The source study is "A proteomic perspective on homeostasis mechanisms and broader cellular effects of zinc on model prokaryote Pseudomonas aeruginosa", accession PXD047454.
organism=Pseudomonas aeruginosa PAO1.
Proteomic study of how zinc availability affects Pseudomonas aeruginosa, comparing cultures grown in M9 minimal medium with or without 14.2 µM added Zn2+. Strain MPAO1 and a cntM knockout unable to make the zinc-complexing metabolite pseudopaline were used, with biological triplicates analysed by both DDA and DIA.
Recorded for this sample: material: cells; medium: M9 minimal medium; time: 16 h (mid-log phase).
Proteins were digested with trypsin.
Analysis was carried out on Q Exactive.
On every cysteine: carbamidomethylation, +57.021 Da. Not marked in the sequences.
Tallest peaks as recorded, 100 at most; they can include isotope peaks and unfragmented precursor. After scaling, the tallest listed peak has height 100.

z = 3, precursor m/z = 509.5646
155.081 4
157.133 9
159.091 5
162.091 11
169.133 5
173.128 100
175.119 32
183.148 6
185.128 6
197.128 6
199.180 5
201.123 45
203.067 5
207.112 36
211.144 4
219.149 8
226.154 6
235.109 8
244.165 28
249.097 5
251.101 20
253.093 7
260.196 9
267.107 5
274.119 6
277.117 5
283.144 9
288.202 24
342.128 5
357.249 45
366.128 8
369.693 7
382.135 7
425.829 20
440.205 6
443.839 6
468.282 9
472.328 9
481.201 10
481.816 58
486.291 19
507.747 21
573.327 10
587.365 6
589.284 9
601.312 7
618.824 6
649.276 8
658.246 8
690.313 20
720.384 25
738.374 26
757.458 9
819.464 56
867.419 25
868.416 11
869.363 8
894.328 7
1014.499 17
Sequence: FSDYFEHDEPLK 0.99
Formula: C71H95N15O23
Calculated mass: 1525.6725 Da
Precursor error: -0.4 ppm
Matched intensity: 32%
Bonds covered: 10 of 11
Protein: S1 motif domain-containing protein (PA5201, Q9HTY8)
Position in protein: 209-220
Taxon: Pseudomonas aeruginosa
Explained peaks:
357.25 → y3
207.11 → a2
738.37 → y6
867.42 → y7
507.75 → y8++
690.31 → y11++
486.29 → y4
1014.50 → y8
868.42 → y7 13C
468.28 → y4-H2O
589.28 → y9++
260.20 → y2
235.11 → b2
366.13 → internal SDY
382.14 → internal EHD
369.69 → y6++
601.31 → y5
342.13 → internal DEP